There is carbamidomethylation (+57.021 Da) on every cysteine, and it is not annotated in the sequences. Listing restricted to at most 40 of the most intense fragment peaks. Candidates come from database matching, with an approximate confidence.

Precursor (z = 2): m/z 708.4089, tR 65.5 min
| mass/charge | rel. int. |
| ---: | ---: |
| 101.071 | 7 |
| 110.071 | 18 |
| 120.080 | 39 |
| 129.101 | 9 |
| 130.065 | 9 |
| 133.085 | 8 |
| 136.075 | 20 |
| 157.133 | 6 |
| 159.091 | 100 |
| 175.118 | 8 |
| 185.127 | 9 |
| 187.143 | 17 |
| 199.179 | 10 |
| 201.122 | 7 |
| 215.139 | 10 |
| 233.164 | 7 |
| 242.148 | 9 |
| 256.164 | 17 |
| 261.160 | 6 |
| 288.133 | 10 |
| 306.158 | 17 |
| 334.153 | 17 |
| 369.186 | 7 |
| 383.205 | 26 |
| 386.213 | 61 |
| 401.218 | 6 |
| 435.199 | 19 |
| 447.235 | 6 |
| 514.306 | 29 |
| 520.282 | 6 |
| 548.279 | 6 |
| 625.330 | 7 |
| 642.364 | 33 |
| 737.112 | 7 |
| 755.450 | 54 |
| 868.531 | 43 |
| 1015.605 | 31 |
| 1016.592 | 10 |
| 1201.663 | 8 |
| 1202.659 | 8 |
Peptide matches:
1) LTWFLLQKPGGR - high
Formula: C68H106N18O15
Precursor error: -3.7 ppm
Intensity explained: 82%
Backbone bonds with an ion: 8 of 11
Source protein: A-kinase anchor protein 13 (AKAP13, Q12802)
Protein's organism: Homo sapiens
Order taken from the database: L1-T2, P9-G11
Interpreted peaks: y1 175.118, y4 386.213, y5 514.306, y6 642.364, y7 755.450, y8 868.531, y9 1015.605, y10 1201.663, b2 215.139, b3 401.218, b4 548.279, y4-NH3 369.186, y6-NH3 625.330, b3-H2O 383.205, a2 187.143, int FL-CO 233.164, int LQ 242.148, int FL 261.160, int TW 288.133, int WF-CO 306.158, int WF 334.153, int TWF 435.199, int WFL 447.235, immonium Q 101.071, immonium F 120.080, immonium W 159.091, y10 13C 1202.659

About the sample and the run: Species: Homo sapiens. The sample: strain: HEK293; material: NOX4 co-immunoprecipitate from cell lysate; treatment: bait: anti-NOX4 antibody; mixed: NOX4 overexpressing versus control HEK293 cells; fraction: gel slice 08. Protein digestion was performed with trypsin. The peptide ions were fragmented by HCD.